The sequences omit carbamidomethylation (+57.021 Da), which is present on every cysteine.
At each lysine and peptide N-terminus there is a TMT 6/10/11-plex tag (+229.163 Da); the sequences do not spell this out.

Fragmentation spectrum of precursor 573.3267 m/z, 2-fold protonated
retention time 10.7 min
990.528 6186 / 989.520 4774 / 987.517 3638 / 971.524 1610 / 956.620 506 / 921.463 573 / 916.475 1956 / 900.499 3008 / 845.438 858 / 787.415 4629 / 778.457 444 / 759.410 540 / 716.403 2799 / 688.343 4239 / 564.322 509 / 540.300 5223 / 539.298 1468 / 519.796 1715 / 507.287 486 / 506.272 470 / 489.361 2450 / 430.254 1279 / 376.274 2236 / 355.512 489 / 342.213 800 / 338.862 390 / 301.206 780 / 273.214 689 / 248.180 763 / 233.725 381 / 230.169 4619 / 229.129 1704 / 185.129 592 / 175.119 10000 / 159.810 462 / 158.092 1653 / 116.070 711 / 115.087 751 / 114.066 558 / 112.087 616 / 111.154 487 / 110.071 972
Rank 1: AEGSGGVLAR (99%)
Modified residues: only the fixed ones
Error: -1.3 ppm
Matched intensity: 51%
Cleavages seen: 6 of 9
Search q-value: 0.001
From protein: FMN dependent NADH:quinone oxidoreductase (azoR, A0A5P6NFE8)
Residues: 227-236
Precursor neutral mass: 1144.639 Da
Assignments:
* 112.09 = imm(R-NH3)
* 158.09 = y1-NH3
* 175.12 = y1
* 185.13 = int LA
* 229.13 = y2-NH3
* 230.17 = whole tag
* 273.21 = a1
* 301.21 = b1
* 342.21 = y3-NH3
* 430.25 = b2
* 564.32 = prec-H2O++
* 688.34 = b6
* 716.40 = y8
* 787.42 = b7
* 845.44 = y9
* 900.50 = b8
* 971.52 = b9

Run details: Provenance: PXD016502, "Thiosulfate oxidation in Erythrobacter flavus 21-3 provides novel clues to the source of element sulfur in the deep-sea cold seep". The sample is from Qipengyuania flava. The peptides result from digestion with trypsin. Note that the data were acquired on Q Exactive Plus with HCD fragmentation.